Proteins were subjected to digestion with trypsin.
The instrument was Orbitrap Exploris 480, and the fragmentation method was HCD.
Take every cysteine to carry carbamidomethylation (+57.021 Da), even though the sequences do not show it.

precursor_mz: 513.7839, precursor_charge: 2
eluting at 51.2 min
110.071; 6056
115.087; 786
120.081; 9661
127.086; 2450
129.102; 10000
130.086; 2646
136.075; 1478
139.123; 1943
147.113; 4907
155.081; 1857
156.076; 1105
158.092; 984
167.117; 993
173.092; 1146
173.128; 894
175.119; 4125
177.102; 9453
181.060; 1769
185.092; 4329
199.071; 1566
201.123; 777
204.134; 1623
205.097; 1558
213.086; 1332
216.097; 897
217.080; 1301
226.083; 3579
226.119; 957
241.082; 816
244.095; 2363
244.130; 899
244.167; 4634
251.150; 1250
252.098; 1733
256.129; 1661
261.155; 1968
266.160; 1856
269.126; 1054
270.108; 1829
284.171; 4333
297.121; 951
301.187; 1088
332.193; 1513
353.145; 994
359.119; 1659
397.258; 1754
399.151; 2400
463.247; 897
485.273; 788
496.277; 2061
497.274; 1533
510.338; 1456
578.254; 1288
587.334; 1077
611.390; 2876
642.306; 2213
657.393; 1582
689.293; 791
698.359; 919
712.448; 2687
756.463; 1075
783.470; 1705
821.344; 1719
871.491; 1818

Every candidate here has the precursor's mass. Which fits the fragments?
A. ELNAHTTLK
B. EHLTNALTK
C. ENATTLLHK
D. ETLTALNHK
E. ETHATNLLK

(C)
In terms of matched b and y ions, the counts are 1 for A, 1 for B, 8 for C, 2 for D and 2 for E.

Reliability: 99%
Peaks accounted for: 147.113 is y1, 284.171 is y2, 397.258 is y3, 510.338 is y4, 611.390 is y5, 712.448 is y6, 783.470 is y7, 244.095 is b2, 129.102 is y1-H2O, 130.086 is y1-NH3, 266.160 is y2-H2O, 226.083 is b2-H2O, 297.121 is b3-H2O, 399.151 is b4-NH3, 216.097 is a2, 110.071 is immonium H